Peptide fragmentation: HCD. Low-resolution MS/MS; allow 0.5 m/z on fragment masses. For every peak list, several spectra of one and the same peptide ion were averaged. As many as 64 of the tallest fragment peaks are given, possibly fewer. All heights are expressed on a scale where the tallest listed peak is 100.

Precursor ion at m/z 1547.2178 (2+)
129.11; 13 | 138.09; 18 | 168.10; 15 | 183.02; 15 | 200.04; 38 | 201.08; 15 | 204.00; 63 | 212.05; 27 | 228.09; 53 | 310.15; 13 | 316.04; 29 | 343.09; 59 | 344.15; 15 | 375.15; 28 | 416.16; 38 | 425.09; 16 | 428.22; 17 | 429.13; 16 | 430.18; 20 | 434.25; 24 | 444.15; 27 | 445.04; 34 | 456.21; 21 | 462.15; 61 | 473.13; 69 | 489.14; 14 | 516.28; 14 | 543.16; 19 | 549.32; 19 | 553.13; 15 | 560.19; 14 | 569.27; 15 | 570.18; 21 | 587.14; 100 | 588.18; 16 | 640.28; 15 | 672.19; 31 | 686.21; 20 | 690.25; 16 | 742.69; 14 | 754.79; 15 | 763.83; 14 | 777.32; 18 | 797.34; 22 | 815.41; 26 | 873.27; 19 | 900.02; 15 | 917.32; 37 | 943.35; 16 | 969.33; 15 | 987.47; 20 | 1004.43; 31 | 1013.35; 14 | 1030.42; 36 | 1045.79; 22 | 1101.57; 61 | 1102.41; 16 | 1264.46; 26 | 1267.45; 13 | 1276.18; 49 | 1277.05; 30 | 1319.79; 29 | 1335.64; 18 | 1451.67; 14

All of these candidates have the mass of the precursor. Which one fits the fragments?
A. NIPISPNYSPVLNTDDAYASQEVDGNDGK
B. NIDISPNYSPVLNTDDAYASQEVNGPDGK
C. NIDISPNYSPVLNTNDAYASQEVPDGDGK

(B)

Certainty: 0.99
Ions assigned: y1-H2O at 129.11, a2 at 200.04, y2 at 204.00, b2 at 228.09, b3 at 343.09, y4 at 416.16, a4 at 428.22, b4 at 456.21, y5 at 473.13, b5 at 543.16, y6-H2O at 569.27, y6-NH3 at 570.18, y6 at 587.14, y6 M+1 at 588.18, b6 at 640.28, y7 at 686.21, y8-H2O at 797.34, y8 at 815.41, b8 at 917.32, y9 at 943.35, b9-NH3 at 987.47, b9 at 1004.43, y10-NH3 at 1013.35, y10 at 1030.42, y11 or b10 at 1101.57, y12 at 1264.46, y24++ at 1276.18, y25++ at 1319.79, y13 at 1335.64